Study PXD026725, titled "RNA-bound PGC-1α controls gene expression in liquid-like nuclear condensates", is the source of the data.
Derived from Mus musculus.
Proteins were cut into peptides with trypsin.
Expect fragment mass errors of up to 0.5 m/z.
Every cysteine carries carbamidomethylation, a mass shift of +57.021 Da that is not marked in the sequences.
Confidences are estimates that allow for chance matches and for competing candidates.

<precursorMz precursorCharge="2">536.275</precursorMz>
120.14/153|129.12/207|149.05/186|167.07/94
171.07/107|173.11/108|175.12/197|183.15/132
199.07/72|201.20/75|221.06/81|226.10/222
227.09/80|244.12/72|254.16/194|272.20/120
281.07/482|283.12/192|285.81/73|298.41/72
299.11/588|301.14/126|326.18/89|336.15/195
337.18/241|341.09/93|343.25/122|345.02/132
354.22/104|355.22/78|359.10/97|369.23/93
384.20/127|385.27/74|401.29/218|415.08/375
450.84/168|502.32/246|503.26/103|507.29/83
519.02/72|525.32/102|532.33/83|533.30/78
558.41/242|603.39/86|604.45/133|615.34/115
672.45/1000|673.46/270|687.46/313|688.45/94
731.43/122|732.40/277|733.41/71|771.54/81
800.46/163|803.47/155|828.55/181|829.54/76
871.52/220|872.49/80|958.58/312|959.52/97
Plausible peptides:
#1 ENGVGITPER (prob. 99%)
Mods: none | Molecular formula: C44H74N14O17 | Share of listed intensity explained: 34% | Bonds covered: 7 of 9 | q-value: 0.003 | From protein: Microtubule-associated protein (Map4, A0A0G2JFH2) | Protein positions: 854-863 | Organism: Mus musculus
Interpreted peaks: 175.12 (y1), 226.10 (b2-H2O), 244.12 (b2), 283.12 (b3-H2O), 301.14 (b3), 384.20 (y3-NH3), 401.29 (y3), 415.08 (y8++), 502.32 (y4), 503.26 (y4 M+1), 615.34 (y5), 672.45 (y6), 673.46 (y6 M+1), 771.54 (y7), 828.55 (y8), 829.54 (y8 M+1)